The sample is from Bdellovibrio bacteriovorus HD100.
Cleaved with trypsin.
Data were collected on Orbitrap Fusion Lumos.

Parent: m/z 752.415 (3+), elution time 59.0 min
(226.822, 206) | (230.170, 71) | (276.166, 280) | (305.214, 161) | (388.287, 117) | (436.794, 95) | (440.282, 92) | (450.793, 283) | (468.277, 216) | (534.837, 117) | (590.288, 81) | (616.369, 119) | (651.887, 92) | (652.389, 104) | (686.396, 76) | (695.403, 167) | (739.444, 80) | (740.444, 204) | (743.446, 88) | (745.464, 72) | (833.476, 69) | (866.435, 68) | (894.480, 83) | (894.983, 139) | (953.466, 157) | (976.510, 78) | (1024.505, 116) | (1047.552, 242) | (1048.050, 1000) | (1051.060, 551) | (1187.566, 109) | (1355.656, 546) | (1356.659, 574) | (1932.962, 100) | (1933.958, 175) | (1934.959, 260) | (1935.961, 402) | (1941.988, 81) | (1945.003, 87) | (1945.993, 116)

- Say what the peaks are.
  276.166: y2, 305.214: intact tag, 440.282: a1, 450.793: b2++, 468.277: b1, 534.837: b4++, 590.288: y5, 616.369: b5++, 651.887: b6++, 652.389: b6++ iso1, 686.396: b7-H2O++, 695.403: b7++, 833.476: b9++, 866.435: y7, 894.480: y13++, 894.983: y13++ iso1, 953.466: y8, 1024.505: y9, 1187.566: y10, 1355.656: y12, 1356.659: y12 iso1

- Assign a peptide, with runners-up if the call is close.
  (+304.21)-YK(+304.21)PAYASLYANETR, firm

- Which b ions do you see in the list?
  b1, b2, b4, b5, b6, b7 and b9.

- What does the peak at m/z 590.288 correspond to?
  m/z 590.288, ion y5, the last 5 residues (ANETR), charge 1+.

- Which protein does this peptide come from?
  Uncharacterized protein (Bd0500, Q6MQG8), residues 140 to 153.